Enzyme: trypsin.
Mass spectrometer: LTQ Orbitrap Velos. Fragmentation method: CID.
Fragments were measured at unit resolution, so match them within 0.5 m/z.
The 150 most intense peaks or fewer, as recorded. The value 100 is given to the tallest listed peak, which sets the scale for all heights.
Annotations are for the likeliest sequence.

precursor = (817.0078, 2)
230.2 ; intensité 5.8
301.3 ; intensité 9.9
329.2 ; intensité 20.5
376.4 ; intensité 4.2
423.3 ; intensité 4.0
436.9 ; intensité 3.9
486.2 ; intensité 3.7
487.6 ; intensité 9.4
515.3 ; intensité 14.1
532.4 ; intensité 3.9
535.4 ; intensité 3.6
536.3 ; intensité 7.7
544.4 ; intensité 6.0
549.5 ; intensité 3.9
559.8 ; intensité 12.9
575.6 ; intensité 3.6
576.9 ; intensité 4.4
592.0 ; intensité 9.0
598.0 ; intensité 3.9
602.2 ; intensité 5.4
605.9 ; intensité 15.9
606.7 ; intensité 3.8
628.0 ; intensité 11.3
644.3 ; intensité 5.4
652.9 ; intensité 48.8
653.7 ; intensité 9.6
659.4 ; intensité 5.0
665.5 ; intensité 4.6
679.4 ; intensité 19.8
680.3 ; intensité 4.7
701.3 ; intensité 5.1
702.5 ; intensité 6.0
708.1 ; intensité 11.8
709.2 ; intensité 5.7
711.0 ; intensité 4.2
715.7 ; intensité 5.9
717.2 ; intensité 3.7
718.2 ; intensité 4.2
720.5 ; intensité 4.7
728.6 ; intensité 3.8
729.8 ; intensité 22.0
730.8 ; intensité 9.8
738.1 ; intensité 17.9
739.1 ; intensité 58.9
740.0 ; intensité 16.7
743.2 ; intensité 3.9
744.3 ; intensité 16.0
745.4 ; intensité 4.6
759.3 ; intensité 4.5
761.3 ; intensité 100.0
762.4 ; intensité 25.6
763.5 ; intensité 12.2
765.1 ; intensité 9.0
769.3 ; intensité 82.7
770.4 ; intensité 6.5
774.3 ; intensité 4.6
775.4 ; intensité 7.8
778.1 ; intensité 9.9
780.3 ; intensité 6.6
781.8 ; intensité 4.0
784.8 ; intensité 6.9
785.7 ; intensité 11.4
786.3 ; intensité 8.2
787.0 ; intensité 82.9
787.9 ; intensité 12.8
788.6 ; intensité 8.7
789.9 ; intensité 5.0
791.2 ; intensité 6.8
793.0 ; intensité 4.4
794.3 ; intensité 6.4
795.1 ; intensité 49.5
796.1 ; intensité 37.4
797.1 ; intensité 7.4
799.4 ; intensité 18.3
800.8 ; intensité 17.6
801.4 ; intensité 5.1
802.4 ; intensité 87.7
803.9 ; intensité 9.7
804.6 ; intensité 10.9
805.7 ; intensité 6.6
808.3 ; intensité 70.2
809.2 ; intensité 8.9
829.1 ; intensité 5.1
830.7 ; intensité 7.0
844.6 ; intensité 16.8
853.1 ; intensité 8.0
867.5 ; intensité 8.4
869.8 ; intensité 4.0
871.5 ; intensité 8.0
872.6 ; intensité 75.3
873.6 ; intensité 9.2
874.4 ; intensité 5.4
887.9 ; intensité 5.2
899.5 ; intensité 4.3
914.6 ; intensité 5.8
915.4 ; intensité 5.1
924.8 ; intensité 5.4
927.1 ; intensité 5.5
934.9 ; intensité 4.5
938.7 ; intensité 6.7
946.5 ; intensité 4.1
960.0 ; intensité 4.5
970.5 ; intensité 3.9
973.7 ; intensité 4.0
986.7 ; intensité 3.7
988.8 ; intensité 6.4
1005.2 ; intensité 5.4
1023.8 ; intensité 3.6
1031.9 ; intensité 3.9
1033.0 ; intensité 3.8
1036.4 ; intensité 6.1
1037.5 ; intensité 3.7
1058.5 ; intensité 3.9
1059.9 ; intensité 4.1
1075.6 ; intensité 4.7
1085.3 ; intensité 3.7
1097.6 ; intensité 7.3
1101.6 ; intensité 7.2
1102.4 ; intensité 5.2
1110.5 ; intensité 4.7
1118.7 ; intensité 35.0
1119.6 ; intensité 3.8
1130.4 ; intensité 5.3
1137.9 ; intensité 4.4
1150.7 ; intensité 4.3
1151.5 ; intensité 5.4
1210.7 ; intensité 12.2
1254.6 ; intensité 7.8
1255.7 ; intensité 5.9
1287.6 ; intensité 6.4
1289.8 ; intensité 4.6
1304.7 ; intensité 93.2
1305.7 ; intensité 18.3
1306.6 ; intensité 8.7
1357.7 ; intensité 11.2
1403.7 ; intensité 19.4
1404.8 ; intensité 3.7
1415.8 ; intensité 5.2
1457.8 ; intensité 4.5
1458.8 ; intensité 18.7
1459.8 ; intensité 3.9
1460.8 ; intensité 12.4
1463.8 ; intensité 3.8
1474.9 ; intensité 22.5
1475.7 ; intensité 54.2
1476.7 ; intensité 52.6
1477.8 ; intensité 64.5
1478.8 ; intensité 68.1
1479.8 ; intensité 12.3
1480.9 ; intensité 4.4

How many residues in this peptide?
Residues: 9.

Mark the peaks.
423.3: y3, 536.3: y4, 761.3: y6, 1118.7: y7, 559.8: y7(2+), 1304.7: y8, 652.9: y8(2+), 329.2: b1, 515.3: b2, 872.6: b3, 1097.6: b5, 1210.7: b6, 605.9: b6(2+), 1357.7: b7, 679.4: b7(2+), 1458.8: b8, 744.3: y6-NH3, 1101.6: y7-NH3, 301.3: a1, 844.6: a3, 808.3: prec-H2O(2+), 745.4: y6-NH3 M+1, 762.4: y6 M+1, 873.6: b3 M+1, 1102.4: y7-NH3 M+1, 1119.6: y7 M+1, 1305.7: y8 M+1, 1459.8: b8 M+1

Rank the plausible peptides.
[+229.1629]-VWK[+229.1629]PQLFTR (prob. 99%)

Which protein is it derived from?
Large ribosomal subunit protein bL28m (Mrpl28, Q9D1B9), residues 104 to 112.

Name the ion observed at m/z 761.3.
The ion at m/z 761.3 is y6, corresponding to the last 6 residues (PQLFTR), charge 1+.